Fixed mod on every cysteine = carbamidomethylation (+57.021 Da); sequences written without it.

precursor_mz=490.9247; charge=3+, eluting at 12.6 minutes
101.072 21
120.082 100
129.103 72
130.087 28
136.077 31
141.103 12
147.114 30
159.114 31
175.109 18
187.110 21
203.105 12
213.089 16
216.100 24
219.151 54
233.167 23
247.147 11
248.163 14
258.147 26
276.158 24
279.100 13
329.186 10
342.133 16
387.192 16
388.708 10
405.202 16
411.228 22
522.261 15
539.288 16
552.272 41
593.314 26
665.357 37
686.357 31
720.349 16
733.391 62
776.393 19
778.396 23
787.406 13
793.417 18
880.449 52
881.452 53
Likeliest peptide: IKPDETTFQYTK
Estimated confidence: 99%
Theoretical neutral mass: 1469.7402 Da
Explained intensity: 37%
Bonds covered: 6 of 11
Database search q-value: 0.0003
Protein match: 3-isopropylmalate dehydratase (LEU1, P07264)
Residues: 246-257
Protein's organism: Saccharomyces cerevisiae
Neutral mass: 1469.752 Da
Cleavage: one end was not made by the enzyme
Labelled peaks:
101.072	imm. Q
120.082	imm. F
129.103	y1-H2O
130.087	y1-NH3
136.077	imm. Y
147.114	y1
248.163	y2
342.133	int. PDE
411.228	y3
522.261	y4-NH3
539.288	y4
686.357	y5
787.406	y6

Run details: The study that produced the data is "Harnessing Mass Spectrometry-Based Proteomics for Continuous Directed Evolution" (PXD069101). The specimen is from Saccharomyces cerevisiae. Recorded for this sample: method: nano C18 LC, Orbitrap Fusion DDA, label-free. Protease used: trypsin. Ion dissociation was performed by HCD.